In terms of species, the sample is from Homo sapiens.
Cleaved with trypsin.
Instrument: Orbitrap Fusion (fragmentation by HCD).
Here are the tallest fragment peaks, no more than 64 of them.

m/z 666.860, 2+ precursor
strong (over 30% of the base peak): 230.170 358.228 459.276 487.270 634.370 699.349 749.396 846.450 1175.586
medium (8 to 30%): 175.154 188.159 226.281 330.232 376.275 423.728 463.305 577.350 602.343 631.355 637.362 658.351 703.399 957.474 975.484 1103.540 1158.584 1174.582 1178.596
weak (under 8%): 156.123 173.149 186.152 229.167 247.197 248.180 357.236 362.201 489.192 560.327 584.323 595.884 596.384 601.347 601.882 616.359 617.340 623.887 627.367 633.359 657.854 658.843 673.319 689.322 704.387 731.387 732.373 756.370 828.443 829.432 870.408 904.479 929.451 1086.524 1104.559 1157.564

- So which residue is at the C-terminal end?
  K, lysine.

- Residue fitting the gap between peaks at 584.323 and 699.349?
  Peak-to-peak difference 115.026; matches asparagine (N) with deamidation, residue mass 115.027.

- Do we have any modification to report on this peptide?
  Yes, report a TMT 6/10/11-plex tag on the N-terminus, deamidation on N4 and a TMT 6/10/11-plex tag on K8.

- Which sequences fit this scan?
  (tmt)-QEPN(deam)GNSK(tmt)
Probability: 99%
Competing matches: none

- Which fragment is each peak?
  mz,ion
376.275,y1 +K(tmt)
463.305,y2 +S
577.350,y3 +N
634.370,y4 +G
749.396,y5 +N(deam)
846.450,y6 +P
423.728,y6++
975.484,y7 +E
358.228,b1 +(tmt)-Q
487.270,b2 +E
584.323,b3 +P
699.349,b4 +N(deam)
756.370,b5 +G
870.408,b6 +N
560.327,y3-NH3
616.359,y4-H2O
617.340,y4-NH3
731.387,y5-H2O
732.373,y5-NH3
828.443,y6-H2O
957.474,y7-H2O
330.232,a1
459.276,a2
657.854,prec-H2O++
658.351,prec-NH3++
230.170,intact tag

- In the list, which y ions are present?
  y1, y2, y3, y4, y5, y6 and y7.

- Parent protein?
  Transmembrane protein 87A (TMEM87A, Q8NBN3), residues 502 to 509.